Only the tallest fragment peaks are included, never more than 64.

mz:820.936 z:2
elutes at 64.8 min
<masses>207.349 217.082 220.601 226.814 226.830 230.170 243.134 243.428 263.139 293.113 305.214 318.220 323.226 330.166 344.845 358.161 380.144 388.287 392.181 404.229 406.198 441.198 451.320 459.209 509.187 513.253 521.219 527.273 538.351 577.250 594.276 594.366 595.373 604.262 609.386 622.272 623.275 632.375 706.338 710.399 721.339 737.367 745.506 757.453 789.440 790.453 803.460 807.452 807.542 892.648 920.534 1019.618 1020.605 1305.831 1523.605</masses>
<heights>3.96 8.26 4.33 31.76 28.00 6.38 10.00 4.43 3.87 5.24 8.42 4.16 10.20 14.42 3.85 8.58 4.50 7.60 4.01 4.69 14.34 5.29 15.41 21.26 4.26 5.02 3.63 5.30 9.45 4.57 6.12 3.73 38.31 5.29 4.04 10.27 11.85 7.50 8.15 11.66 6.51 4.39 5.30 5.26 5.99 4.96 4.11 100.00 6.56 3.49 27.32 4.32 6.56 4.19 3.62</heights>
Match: TDLEYVLPDGSK[TMTpro]
Conf.: confident, 99%
Chemical formula: C67[13C]7H118N14[15N]2O25
Calculated monoisotopic mass: 1639.8630 Da
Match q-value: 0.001
Residues the ladder does not order: T1-D2
Assigned peaks: 451.32 is y1, 538.35 is y2, 595.37 is y3, 710.40 is y4, 807.45 is y5, 920.53 is y6, 217.08 is b2, 330.17 is b3, 459.21 is b4, 622.27 is b5, 721.34 is b6, 789.44 is y5-H2O, 441.20 is b4-H2O, 604.26 is b5-H2O, 594.28 is a5, 243.13 is internal LE, 263.14 is internal YV, 293.11 is internal EY, 358.16 is internal DLE, 392.18 is internal EYV, 406.20 is internal LEY, 305.21 is cleaved tag

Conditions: The protease used was trypsin. The mass spectrometer used for acquisition was Orbitrap Fusion Lumos.